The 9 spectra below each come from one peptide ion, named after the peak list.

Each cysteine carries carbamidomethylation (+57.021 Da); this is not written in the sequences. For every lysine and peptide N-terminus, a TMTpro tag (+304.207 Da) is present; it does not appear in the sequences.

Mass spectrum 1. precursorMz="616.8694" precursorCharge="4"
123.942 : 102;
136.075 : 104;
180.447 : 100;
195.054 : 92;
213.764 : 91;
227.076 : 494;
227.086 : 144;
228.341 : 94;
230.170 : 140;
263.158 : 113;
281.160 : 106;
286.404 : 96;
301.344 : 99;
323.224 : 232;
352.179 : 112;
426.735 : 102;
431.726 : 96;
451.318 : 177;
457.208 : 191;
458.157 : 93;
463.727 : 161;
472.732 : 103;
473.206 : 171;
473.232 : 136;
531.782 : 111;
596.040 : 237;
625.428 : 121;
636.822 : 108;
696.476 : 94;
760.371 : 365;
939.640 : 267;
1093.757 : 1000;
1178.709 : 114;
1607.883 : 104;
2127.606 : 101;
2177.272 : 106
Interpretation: M(+15.99)HGGGPSVTAGVPLKK
Chance of being right: 0.90
Precursor error: +1.3 ppm; Bonds covered: 7 of 15; Protein's organism: Rattus norvegicus
Labelled peaks: 451.318 (y1), 1093.757 (y4), 625.428 (y6 2+), 352.179 (b4 2+), 760.371 (b5), 472.732 (b7 2+), 636.822 (b11 2+), 463.727 (b7-H2O 2+)

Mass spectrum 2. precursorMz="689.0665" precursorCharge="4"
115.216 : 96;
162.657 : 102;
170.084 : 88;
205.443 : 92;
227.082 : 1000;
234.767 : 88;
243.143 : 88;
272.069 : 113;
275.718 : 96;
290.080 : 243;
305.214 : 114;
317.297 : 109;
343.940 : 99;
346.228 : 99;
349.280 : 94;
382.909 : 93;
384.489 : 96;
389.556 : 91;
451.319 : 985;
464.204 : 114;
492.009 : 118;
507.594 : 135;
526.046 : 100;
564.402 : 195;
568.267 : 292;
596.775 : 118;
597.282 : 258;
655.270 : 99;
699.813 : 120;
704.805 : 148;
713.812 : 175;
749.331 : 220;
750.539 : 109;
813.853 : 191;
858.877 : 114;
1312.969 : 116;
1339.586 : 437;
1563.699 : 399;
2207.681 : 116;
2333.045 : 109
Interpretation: GSDRDGGADGM(+15.99)SAECECNIK
Chance of being right: 0.90
Precursor error: +0.8 ppm; Bonds covered: 8 of 19; Protein's organism: Homo sapiens
Labelled peaks: 451.319 (y1), 564.402 (y2), 568.267 (b9 2+), 596.775 (b10 2+), 1339.586 (b11), 713.812 (b12 2+), 749.331 (b13 2+), 813.853 (b14 2+), 704.805 (b12-H2O 2+), 305.214 (tag ion)

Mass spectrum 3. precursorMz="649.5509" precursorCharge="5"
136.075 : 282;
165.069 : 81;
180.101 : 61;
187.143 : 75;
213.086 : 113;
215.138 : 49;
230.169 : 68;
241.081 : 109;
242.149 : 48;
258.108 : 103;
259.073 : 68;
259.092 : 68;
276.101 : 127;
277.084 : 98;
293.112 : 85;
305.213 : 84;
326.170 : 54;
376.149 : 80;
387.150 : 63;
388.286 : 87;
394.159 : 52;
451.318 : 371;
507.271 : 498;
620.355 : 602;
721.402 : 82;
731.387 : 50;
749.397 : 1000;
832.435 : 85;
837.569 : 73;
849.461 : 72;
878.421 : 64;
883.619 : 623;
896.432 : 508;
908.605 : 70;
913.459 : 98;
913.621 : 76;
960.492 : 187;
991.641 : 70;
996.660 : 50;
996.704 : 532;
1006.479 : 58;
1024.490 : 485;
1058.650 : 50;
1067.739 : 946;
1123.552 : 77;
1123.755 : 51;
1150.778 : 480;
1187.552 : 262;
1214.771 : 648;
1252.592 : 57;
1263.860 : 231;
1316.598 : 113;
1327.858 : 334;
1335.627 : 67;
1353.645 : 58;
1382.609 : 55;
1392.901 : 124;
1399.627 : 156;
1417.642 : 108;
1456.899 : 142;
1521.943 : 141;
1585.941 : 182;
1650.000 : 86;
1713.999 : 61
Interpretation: SDLEM(+15.99)QYETLQEELM(+15.99)ALKK
Chance of being right: 0.99
Precursor error: -1.7 ppm; Bonds covered: 17 of 18; Protein's organism: Homo sapiens
Labelled peaks: 451.318 (y1), 883.619 (y2), 996.704 (y3), 1067.739 (y4), 1214.771 (y5), 1327.858 (y6), 1456.899 (y7), 1585.941 (y8), 1713.999 (y9), 507.271 (b2), 620.355 (b3), 749.397 (b4), 896.432 (b5), 1024.490 (b6), 1187.552 (b7), 1316.598 (b8), 1417.642 (b9), 1150.778 (y5-CH4SO), 1263.860 (y6-CH4SO), 1392.901 (y7-CH4SO), 1521.943 (y8-CH4SO), 1650.000 (y9-CH4SO), 731.387 (b4-H2O), 832.435 (b5-CH4SO), 878.421 (b5-H2O), 960.492 (b6-CH4SO), 1006.479 (b6-H2O), 1123.552 (b7-CH4SO), 1252.592 (b8-CH4SO), 1353.645 (b9-CH4SO), 1399.627 (b9-H2O), 721.402 (a4), 187.143 (internal-TL-CO), 215.138 (internal-TL), 241.081 (internal-EE-H2O), 242.149 (internal-LQ), 258.108 (internal-QE), 259.073 (internal-EM(+15.99)-H2O), 259.092 (internal-EE), 276.101 (internal-M(+15.99)Q), 277.084 (internal-EM(+15.99)), 293.112 (internal-YE), 376.149 (internal-YET-H2O), 387.150 (internal-QEE), 394.159 (internal-YET), 136.075 (immonium Y), 305.213 (tag ion)

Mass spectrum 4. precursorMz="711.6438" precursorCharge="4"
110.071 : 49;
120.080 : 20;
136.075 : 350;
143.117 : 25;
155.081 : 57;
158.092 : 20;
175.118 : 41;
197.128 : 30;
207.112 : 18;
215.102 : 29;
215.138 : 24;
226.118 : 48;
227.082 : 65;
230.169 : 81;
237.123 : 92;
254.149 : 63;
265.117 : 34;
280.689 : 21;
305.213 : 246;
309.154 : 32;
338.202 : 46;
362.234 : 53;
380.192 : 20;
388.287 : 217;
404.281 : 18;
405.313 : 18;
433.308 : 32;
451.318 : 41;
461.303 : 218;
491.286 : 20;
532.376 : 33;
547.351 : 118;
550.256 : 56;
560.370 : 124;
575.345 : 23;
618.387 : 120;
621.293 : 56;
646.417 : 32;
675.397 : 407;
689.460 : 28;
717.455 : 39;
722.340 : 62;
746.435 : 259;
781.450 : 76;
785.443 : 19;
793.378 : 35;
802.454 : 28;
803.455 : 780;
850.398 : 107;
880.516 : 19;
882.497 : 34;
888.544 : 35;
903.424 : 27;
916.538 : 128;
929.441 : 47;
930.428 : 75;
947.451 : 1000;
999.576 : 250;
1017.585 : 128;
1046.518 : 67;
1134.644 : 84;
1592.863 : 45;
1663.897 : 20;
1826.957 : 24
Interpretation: GEALLQTPECEIKEEGK
Chance of being right: 0.85
Other contenders: GEALQLTPECEIKEEGK, 0.05
Precursor error: -3.8 ppm; Bonds covered: 5 of 16
Labelled peaks for the leading candidate: 451.318 (y1), 362.234 (b1), 675.397 (b4), 916.538 (b6), 1017.585 (b7), 433.308 (y1-H2O), 999.576 (b7-H2O), 888.544 (a6), 305.213 (tag ion)

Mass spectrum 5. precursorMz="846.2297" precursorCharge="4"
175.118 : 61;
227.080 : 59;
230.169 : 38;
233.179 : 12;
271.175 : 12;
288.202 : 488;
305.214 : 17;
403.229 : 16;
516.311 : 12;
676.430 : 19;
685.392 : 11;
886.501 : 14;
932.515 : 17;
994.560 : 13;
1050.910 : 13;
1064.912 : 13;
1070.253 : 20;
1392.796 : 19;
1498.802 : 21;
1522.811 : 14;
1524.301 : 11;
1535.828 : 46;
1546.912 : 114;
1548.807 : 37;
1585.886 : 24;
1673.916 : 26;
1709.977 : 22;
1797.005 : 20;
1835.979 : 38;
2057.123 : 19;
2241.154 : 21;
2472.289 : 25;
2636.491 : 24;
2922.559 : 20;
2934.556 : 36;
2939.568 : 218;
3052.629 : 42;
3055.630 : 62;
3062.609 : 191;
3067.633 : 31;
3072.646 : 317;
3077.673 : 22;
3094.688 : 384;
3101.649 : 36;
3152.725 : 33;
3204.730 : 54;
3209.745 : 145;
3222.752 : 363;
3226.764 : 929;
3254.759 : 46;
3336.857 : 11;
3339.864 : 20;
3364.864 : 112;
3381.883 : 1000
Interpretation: QRPAEIKDYSPYFKTIEDLR
Chance of being right: 0.90
Precursor error: -0.5 ppm; Bonds covered: 9 of 19; Protein's organism: Homo sapiens
Labelled peaks: 175.118 (y1), 288.202 (y2), 403.229 (y3), 1585.886 (y10), 1835.979 (y12), 886.501 (b5), 1546.912 (b8), 516.311 (b8 3+), 1709.977 (b9), 1797.005 (b10), 2057.123 (b12), 2636.491 (b14), 3094.688 (b18), 271.175 (y2-NH3), 3077.673 (b18-NH3), 3381.883 (precursor), 305.214 (tag ion)

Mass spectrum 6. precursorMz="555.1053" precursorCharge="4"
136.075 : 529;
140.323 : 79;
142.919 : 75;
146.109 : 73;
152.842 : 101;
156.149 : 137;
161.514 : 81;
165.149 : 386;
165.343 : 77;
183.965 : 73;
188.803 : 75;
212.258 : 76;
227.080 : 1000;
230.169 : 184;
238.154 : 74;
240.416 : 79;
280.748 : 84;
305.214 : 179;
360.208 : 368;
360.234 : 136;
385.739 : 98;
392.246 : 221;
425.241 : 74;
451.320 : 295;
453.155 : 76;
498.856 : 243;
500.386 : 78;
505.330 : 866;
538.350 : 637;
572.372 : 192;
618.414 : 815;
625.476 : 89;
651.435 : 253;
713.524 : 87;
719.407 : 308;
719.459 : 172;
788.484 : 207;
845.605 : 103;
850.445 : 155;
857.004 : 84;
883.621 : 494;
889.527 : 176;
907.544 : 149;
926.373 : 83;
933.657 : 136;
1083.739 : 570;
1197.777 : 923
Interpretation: SLLTSTINSIKK
Chance of being right: 0.99
Precursor error: -0.2 ppm; Bonds covered: 10 of 11; Protein's organism: Rattus norvegicus
Labelled peaks: 451.320 (y1), 883.621 (y2), 498.856 (y3 2+), 1083.739 (y4), 1197.777 (y5), 392.246 (b1), 505.330 (b2), 618.414 (b3), 719.459 (b4), 907.544 (b6), 788.484 (b5-H2O), 889.527 (b6-H2O), 305.214 (tag ion)

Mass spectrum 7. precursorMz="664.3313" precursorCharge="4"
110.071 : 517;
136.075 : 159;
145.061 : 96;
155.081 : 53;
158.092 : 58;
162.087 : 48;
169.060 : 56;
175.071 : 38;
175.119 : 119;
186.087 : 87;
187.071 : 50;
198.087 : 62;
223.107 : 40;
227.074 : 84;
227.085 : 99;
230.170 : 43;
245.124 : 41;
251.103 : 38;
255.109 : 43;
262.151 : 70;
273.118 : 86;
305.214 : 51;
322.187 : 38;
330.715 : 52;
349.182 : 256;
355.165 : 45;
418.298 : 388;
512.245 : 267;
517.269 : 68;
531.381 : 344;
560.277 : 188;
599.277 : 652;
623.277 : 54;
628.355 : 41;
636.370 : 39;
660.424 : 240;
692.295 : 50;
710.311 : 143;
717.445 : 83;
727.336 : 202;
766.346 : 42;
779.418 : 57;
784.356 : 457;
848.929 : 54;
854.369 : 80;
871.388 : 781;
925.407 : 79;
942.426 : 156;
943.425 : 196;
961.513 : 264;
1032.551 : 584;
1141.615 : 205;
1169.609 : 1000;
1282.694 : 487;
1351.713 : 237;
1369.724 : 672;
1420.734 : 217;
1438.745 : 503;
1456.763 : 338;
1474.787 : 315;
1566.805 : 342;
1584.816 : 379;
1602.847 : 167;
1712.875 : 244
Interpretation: LLEGEDAHLSSQQASGQSYSSR
Chance of being right: 0.99
Precursor error: +2.1 ppm; Bonds covered: 20 of 21; Protein's organism: Homo sapiens
Labelled peaks: 175.119 (y1), 262.151 (y2), 349.182 (y3), 512.245 (y4), 599.277 (y5), 727.336 (y6), 784.356 (y7), 871.388 (y8), 942.426 (y9), 418.298 (b1), 531.381 (b2), 660.424 (b3), 717.445 (b4), 961.513 (b6), 1032.551 (b7), 1169.609 (b8), 1282.694 (b9), 1369.724 (b10), 1456.763 (b11), 1584.816 (b12), 1712.875 (b13), 158.092 (y1-NH3), 245.124 (y2-NH3), 710.311 (y6-NH3), 355.165 (y6-H2O 2+), 766.346 (y7-H2O), 854.369 (y8-NH3), 925.407 (y9-NH3), 1351.713 (b10-H2O), 1438.745 (b11-H2O), 1566.805 (b12-H2O), 1141.615 (a8), 145.061 (internal-SG), 169.060 (internal-EG-H2O), 175.071 (internal-SS), 186.087 (internal-GQ), 187.071 (internal-EG), 223.107 (internal-SY-CO), 251.103 (internal-SY), 255.109 (internal-SGQ-H2O), 273.118 (internal-SGQ), 322.187 (internal-AHL), 110.071 (immonium H), 136.075 (immonium Y), 305.214 (tag ion)

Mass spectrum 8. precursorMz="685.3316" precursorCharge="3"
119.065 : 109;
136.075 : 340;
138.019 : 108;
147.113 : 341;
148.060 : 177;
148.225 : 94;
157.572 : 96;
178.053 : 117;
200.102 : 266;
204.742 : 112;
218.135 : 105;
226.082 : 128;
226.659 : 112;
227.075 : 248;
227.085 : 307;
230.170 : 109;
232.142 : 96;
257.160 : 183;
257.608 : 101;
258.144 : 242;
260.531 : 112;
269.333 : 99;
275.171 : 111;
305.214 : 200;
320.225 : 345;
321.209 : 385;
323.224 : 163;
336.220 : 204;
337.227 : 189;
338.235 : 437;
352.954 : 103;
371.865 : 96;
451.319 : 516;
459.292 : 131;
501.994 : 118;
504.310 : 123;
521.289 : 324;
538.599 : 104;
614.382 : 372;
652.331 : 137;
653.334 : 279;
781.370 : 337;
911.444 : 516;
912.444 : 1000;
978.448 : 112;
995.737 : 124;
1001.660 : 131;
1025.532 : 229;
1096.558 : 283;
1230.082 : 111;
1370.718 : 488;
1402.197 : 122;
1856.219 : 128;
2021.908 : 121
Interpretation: SEMECQNQEYK
Chance of being right: 0.99
Precursor error: -0.6 ppm; Bonds covered: 5 of 10; Protein's organism: Rattus norvegicus
Labelled peaks: 451.319 (y1), 614.382 (y2), 521.289 (b2), 652.331 (b3), 781.370 (b4), 1096.558 (y6-NH3), 136.075 (immonium Y), 305.214 (tag ion)

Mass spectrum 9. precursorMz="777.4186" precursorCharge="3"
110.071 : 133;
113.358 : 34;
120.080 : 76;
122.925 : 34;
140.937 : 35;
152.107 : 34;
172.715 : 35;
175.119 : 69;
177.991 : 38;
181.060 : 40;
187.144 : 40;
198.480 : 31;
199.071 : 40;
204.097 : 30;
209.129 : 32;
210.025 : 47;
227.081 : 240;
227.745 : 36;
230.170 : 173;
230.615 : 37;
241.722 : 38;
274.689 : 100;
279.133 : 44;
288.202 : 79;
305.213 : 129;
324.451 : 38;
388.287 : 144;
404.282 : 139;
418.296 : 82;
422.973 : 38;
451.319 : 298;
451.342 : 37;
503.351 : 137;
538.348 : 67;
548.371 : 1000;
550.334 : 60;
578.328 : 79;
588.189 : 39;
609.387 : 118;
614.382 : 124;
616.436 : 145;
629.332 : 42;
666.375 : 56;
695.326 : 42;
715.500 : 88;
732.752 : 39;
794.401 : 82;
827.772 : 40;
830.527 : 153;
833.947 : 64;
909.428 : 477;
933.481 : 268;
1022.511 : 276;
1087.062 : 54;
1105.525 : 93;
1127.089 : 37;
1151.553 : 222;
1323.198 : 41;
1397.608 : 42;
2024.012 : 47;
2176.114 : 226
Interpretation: ICSEDIECSGLTIPK
Chance of being right: 0.90
Precursor error: +7.9 ppm; Bonds covered: 8 of 14; Protein's organism: Rattus norvegicus
Labelled peaks: 451.319 (y1), 548.371 (y2), 274.689 (y2 2+), 418.296 (b1), 578.328 (b2), 794.401 (b4), 909.428 (b5), 1022.511 (b6), 1151.553 (b7), 550.334 (a2), 305.213 (tag ion)

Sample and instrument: Source organism: Rattus norvegicus. Photo-proximity labeling with antibody-conjugated flavin photocatalysts was used in live primary rat neurons to biotinylate and recover proteins near the GluA1 subunit of AMPA receptors. Enriched proteins were quantified by TMT multiplexed proteomics to find interactors, leading to a calcium sensor involved in homeostatic plasticity. Peptides were generated by digestion with trypsin. Instrument of acquisition: Orbitrap Exploris 480. Fragment peaks have been charge-reduced to 1+ wherever their charge could be determined.